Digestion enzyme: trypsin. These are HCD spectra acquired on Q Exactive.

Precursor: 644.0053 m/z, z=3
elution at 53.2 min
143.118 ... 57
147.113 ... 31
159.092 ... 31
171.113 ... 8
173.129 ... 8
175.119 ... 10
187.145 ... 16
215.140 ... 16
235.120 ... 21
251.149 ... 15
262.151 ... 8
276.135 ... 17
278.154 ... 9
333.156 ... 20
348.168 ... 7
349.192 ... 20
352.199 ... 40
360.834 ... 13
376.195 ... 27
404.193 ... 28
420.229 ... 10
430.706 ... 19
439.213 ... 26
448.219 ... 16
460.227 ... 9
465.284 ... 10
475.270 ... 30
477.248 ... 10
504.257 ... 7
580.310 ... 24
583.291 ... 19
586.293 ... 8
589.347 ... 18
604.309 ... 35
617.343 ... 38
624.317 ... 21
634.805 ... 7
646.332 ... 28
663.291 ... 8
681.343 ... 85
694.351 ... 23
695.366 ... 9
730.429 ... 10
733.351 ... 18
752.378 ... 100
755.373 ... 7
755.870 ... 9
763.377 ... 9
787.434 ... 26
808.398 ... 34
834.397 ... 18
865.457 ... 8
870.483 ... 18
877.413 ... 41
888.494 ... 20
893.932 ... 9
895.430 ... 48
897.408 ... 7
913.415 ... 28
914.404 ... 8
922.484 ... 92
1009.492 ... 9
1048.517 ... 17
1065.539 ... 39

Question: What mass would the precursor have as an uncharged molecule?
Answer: The calculation (m/z − 1.00728) × 3 returns 1928.994 Da.

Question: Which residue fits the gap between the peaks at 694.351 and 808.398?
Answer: Gap of 114.047 observed, consistent with residue mass 114.043 for asparagine (N).

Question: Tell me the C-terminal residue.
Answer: The residue is lysine (K).

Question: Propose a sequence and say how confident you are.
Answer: TLHLDNNSLGLAGFQAMK
Est. probability: 99%

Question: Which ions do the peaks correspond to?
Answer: 752.378 (y7+), 922.484 (y9+), 681.343 (y6+), 143.118 (LG-CO internal), 895.430 (b8+), 877.413 (b8-H2O+), 352.199 (b3+), 1065.539 (b10+), 808.398 (b7+), 147.113 (y1+), 404.193 (AGFQ internal), 439.213 (b8-H2O++), 580.310 (b5+), 694.351 (b6+), 624.317 (y5+), 333.156 (GFQ internal), 349.192 (y3+), 1048.517 (b10-NH3+), 276.135 (FQ internal), 448.219 (b8++), 215.140 (b2+), 187.145 (a2+), 251.149 (LH internal), 465.284 (b4+), 477.248 (y4+), 460.227 (y4-NH3+), 278.154 (y2+), 171.113 (LG internal), 865.457 (y8+)

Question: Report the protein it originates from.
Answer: Leucine-rich repeat-containing protein (DDB_G0293920, Q54B43), residues 601 to 618.

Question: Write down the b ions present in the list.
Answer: b2, b3, b4, b5, b6, b7, b8 and b10.

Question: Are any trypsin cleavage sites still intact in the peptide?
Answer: No.

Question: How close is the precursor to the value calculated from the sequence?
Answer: theoretical_mz=643.9999; error=+8.4 ppm.